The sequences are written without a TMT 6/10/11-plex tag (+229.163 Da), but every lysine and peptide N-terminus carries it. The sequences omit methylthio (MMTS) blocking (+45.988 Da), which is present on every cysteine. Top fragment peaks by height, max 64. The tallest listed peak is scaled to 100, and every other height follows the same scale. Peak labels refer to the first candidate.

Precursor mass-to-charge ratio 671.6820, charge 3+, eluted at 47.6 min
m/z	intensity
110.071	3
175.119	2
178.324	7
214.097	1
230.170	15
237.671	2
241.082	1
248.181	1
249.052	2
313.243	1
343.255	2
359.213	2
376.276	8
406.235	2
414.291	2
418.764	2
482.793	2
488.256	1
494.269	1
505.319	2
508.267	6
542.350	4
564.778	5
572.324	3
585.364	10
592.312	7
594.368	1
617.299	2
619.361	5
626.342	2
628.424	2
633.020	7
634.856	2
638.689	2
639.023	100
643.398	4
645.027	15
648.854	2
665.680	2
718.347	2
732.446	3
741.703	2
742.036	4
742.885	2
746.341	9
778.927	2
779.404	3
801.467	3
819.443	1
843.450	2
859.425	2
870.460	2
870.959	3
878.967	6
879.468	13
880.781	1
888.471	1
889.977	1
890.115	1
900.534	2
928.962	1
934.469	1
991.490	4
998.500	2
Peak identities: 639.023 [p-H3PO4(3+)] | 230.170 [cleaved tag] | 585.364 [y8-H3PO4(2+)] | 746.341 [b4] | 376.276 [y1] | 592.312 [b8-H3PO4(2+)] | 508.267 [b6(2+)] | 619.361 [y3] | 732.446 [y4] | 801.467 [y5-H3PO4] | 505.319 [y2] | 617.299 [b3] | 900.534 [y6-H3PO4] | 359.213 [b1] | 778.927 [y11-H3PO4(2+)] | 665.680 [p-H2O(3+)] | 718.347 [a4] | 859.425 [b5] | 648.854 [b9-H3PO4(2+)] | 488.256 [b2]
Top hit: EEEEIRVS(ph)INEK - confident, 99%
Mods: phosphorylation on S8 | Chemical formula: C77[13C]8H144N19[15N]2O32P | Theoretical neutral mass: 2012.0233 Da | Bond coverage: 10 of 11 | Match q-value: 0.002 | From protein: cAMP-dependent protein kinase catalytic subunit alpha (Prkaca, P05132) | Protein positions: 332-343 | Protein's organism: Mus musculus

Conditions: Organism of origin: Mus musculus. Tissue proteins extracted, trypsin digested, TMT 10-plex labeled and pooled; acetyl-lysine immunoaffinity enrichment, then TiO2 phosphopeptide enrichment of flow-through; 2D nanoLC-MS/MS on Dionex UltiMate 3000 with Orbitrap Fusion Lumos, MS2 quantification. Conditions of this sample: strain: C57BL/6J; material: quadriceps muscle; extract: TiO2 phosphopeptide enrichment (acetyl-lysine flow-through); sex: male; mixed groups: young, aged, aged + Corylin, pooled reference. The protein sample was treated with trypsin for digestion. Spectra were acquired on Orbitrap Fusion Lumos.